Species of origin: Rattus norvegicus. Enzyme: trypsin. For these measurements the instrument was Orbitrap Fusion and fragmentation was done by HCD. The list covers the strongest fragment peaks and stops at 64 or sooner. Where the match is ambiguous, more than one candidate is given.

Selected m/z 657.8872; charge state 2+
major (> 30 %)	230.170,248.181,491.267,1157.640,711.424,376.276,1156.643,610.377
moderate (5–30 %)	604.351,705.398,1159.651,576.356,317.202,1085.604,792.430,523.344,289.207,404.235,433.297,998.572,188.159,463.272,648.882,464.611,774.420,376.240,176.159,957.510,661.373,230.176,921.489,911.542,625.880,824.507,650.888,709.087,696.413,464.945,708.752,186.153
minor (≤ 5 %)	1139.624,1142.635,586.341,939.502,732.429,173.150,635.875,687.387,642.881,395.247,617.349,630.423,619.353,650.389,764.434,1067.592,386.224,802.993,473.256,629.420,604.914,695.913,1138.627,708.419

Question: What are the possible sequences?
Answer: (+229.16)-SSSITSFK(+229.16) - 99%

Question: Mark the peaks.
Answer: y1 = 376.28, y2 = 523.34, y3 = 610.38, y4 = 711.42, y5 = 824.51, y6 = 911.54, y7 = 998.57, b1 = 317.20, b2 = 404.24, b3 = 491.27, b4 = 604.35, b5 = 705.40, b6 = 792.43, b7 = 939.50, b2-18 = 386.22, b3-18 = 473.26, b4-18 = 586.34, b5-18 = 687.39, b6-18 = 774.42, b7-18 = 921.49, a1 = 289.21, a2 = 376.24, a3 = 463.27, a4 = 576.36, a6 = 764.43, precursor-18^2 = 648.88, intact tag = 230.17

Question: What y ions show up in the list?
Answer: y1, y2, y3, y4, y5, y6 and y7.

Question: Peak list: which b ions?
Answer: b1, b2, b3, b4, b5, b6 and b7.

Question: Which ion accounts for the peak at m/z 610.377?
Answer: Peak at m/z 610.377, assigned y3: the last 3 residues (SFK), charge 1+.